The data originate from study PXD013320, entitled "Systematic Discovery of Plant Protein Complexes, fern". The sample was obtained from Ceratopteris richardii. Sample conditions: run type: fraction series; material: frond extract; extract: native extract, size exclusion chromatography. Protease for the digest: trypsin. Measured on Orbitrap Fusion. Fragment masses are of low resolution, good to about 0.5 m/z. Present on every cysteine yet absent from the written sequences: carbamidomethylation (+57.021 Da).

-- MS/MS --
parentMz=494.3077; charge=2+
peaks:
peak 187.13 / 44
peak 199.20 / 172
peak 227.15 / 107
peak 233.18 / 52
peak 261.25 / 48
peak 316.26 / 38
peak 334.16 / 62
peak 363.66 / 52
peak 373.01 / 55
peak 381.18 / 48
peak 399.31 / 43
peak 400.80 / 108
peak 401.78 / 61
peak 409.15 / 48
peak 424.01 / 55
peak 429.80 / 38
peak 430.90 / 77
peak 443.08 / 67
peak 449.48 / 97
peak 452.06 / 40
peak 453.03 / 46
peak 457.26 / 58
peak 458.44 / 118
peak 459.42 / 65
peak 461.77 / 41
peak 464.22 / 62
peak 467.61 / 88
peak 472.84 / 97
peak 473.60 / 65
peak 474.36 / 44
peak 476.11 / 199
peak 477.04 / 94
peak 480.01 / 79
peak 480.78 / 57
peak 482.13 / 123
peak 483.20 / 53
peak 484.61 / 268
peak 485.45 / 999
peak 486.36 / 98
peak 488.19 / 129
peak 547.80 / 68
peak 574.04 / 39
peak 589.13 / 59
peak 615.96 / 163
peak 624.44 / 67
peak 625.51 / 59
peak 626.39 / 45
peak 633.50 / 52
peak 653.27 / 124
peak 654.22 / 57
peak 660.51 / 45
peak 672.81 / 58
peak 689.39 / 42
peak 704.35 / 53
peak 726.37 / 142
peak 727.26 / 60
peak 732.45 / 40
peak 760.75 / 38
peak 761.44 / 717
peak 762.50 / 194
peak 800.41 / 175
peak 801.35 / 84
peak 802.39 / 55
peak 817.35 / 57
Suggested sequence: LITAIITDK
Match probability: 99%
Formula: C45H82N10O14
Calculated mass: 986.6012 Da
Matched intensity: 40%
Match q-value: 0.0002
Neutral mass: 986.601 Da
Peak annotations: 476.11 -> y4; 761.44 -> y7 +TAI; 227.15 -> b2 +LI; 399.31 -> b4 +TA; 726.37 -> b7 +IIT; 199.20 -> a2; 485.45 -> p-H2O(2+); 727.26 -> b7 iso1; 762.50 -> y7 iso1